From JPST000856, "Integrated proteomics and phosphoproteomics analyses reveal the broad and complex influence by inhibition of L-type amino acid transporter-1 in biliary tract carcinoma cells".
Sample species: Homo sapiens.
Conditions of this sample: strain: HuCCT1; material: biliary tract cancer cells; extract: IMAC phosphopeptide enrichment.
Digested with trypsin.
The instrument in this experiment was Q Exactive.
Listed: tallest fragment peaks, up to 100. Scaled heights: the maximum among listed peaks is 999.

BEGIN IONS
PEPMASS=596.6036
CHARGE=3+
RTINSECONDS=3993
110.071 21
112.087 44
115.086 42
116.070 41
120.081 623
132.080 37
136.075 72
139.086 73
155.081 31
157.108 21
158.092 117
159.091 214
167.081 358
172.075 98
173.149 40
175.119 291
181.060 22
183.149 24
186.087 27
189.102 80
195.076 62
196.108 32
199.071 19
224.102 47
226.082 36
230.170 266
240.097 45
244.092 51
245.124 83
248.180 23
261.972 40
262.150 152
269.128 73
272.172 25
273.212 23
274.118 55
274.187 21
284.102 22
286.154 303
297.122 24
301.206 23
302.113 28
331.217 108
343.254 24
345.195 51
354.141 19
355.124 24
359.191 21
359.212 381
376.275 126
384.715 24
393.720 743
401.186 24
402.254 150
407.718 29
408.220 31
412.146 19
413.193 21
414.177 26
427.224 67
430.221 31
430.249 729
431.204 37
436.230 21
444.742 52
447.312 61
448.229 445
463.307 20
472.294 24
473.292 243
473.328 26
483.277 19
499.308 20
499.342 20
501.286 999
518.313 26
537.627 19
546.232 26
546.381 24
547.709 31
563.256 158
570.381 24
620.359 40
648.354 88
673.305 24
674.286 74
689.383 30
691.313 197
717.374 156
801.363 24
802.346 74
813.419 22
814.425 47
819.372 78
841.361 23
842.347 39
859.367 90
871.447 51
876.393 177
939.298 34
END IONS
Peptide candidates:
* [TMT6plex]-EAAFS[Phospho]PGQQDWSR: 99%
PTMs: a TMT 6/10/11-plex tag on the N-terminus and phosphorylation on S5
Elemental formula: C72[13C]4H112N20[15N]O27P
Calculated monoisotopic mass: 1786.7879 Da
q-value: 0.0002
Protein match: 182 kDa tankyrase-1-binding protein (TNKS1BP1, Q9C0C2)
Position in protein: 1099-1111
Measured neutral mass: 1786.789 Da
Residues the ladder does not order: S5-P6
Identified fragments: [(175.119, "y1+"), (262.150, "y2+"), (448.229, "y3+"), (563.256, "y4+"), (691.313, "y5+"), (819.372, "y6+"), (876.393, "y7+"), (359.212, "b1+"), (430.249, "b2+"), (501.286, "b3+"), (648.354, "b4+"), (157.108, "y1-H2O+"), (158.092, "y1-NH3+"), (245.124, "y2-NH3+"), (430.221, "y3-H2O+"), (431.204, "y3-NH3+"), (546.232, "y4-NH3+"), (673.305, "y5-H2O+"), (674.286, "y5-NH3+"), (801.363, "y6-H2O+"), (802.346, "y6-NH3+"), (401.186, "y6-H2O++"), (859.367, "y7-NH3+"), (483.277, "b3-H2O+"), (717.374, "b5-H3PO4+"), (814.425, "b6-H3PO4+"), (871.447, "b7-H3PO4+"), (331.217, "a1+"), (402.254, "a2+"), (473.292, "a3+"), (620.359, "a4+"), (155.081, "internal PG"), (186.087, "internal GQ"), (244.092, "internal QD"), (274.118, "internal WS"), (302.113, "internal DW"), (112.087, "immonium R-NH3"), (120.081, "immonium F"), (159.091, "immonium W"), (230.170, "intact tag")]